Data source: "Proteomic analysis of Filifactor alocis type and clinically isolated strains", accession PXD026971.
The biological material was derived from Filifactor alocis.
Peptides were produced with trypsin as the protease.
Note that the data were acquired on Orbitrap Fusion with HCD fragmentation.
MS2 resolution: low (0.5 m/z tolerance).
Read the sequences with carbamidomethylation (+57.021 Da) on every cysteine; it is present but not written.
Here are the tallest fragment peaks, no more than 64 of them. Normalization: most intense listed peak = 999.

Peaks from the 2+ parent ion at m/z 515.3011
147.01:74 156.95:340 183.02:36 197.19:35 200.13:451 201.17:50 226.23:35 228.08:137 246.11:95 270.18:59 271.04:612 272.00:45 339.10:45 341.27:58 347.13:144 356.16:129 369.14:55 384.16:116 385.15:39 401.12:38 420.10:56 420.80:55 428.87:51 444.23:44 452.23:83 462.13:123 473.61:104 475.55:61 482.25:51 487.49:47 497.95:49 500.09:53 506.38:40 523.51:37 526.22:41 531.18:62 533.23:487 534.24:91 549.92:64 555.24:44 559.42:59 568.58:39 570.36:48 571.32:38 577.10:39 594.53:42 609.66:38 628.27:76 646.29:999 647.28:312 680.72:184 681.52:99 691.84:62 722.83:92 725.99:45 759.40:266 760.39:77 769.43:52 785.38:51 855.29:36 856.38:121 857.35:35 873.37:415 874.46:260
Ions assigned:
y1	147.01
b2	156.95
y2-H2O	228.08
y2	246.11
b3	271.04
y3	347.13
a4	356.16
b4	384.16
b4 iso1	385.15
y4-H2O	444.23
y4	462.13
y5	533.23
y5 iso1	534.24
y6-H2O	628.27
y6	646.29
y6 iso1	647.28
y7	759.40
y7 iso1	760.39
y8-NH3	856.38
y8-NH3 iso1	857.35
y8	873.37
y8 iso1	874.46
Suggested sequence: GVNILADTVK
Assignment confidence: high, 99%
Modifications: none
Molecular formula: C45H80N12O15
Calculated mass: 1028.5866 Da
Mass error: +1.0 ppm
Matched intensity: 65%
Bonds covered: 8 of 9
Protein: Chaperonin GroEL (groEL, D6GT67)
Position in protein: 18-27
Species: Filifactor alocis
Residues the ladder does not order: G1-V2